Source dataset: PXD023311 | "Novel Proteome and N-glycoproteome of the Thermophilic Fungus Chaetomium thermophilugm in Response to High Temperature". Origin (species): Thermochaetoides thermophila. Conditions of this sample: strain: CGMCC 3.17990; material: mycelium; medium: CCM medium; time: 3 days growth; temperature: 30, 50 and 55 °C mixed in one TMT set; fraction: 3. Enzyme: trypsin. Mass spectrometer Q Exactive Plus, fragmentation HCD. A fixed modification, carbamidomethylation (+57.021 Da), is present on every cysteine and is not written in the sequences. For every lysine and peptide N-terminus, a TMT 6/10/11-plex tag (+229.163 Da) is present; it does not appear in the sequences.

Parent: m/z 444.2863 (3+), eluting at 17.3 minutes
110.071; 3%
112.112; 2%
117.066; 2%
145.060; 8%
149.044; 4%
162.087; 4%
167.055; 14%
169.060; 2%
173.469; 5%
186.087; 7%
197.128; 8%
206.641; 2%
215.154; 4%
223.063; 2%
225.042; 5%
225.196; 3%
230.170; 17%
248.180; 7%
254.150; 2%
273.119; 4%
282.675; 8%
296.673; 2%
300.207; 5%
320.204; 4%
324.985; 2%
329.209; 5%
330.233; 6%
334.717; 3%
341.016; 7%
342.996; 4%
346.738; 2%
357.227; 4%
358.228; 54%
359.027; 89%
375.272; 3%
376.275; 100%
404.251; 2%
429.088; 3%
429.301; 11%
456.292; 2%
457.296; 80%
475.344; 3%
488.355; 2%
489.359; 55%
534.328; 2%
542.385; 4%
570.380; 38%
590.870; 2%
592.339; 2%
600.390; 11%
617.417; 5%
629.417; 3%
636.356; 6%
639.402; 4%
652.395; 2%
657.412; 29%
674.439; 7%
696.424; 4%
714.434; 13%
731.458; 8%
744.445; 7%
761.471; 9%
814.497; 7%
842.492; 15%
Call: QVLSGQIK
ID confidence: confident, 99%
Formula: C54[13C]8H109N13[15N]2O16
Monoisotopic mass: 1329.8386 Da
Precursor mass error: -1.1 ppm
From protein: Saccharopine dehydrogenase [NADP(+), L-glutamate-forming] (CTHT_0065790, G0SGC1)
Taxon: Chaetomium thermophilum
Measured neutral mass: 1329.837 Da
Ion assignments: SG-28 internal = 117.066, SG internal = 145.060, GQ internal = 186.087, whole tag = 230.170, SGQ internal = 273.119, y4-17^2 = 329.209, a1 = 330.233, b1 = 358.228, y1 = 376.275, a2 = 429.301, b2 = 457.296, y2 = 489.359, a3 = 542.385, b3 = 570.380, y3-17 = 600.390, y3 = 617.417, a4 = 629.417, b4-18 = 639.402, b4 = 657.412, y4 = 674.439, b5-18 = 696.424, b5 = 714.434, y5-17 = 744.445, y5 = 761.471, a6 = 814.497, b6 = 842.492